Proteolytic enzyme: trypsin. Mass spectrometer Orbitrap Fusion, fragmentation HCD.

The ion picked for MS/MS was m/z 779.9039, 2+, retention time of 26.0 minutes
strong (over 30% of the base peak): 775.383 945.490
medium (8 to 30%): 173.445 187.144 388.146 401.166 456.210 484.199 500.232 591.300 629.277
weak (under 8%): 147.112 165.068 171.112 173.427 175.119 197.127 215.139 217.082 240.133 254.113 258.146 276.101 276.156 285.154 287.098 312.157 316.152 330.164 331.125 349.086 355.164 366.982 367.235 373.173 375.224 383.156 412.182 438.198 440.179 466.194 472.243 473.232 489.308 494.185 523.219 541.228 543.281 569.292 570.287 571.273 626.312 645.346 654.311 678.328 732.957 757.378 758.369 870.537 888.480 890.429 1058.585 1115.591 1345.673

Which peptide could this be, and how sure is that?
* ITDNGIGIPSSEVEK, probability 0.99

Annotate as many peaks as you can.
y7 = 775.383, y9 = 945.490, a2 = 187.144, internal PSSEV = 500.232, internal PSSE = 401.166, b5-NH3 = 484.199, internal PSSEVE = 629.277, internal TDNG = 388.146, y5 = 591.300, y2 = 276.156, internal DNG = 287.098, b2 = 215.139, y11 = 1115.591, y7-H2O = 757.378, y3 = 375.224, internal TD = 217.082, y1 = 147.112, y6 = 678.328, y2-H2O = 258.146, b7-NH3 = 654.311, y10 = 1058.585, internal GI = 171.112, y8 = 888.480, internal NGI = 285.154, internal TDN = 331.125, internal SEV = 316.152, b2-H2O = 197.127, y7-NH3 = 758.369, b3 = 330.164, b3-H2O = 312.157

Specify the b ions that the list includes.
b2 and b3.

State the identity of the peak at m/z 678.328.
The peak at m/z 678.328 belongs to y6, i.e. the last 6 residues (SSEVEK), charge 1+.

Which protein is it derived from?
DNA mismatch repair protein MutL (mutL, Q187T7), residues 58 to 72.

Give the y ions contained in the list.
y1, y2, y3, y5, y6, y7, y8, y9, y10 and y11.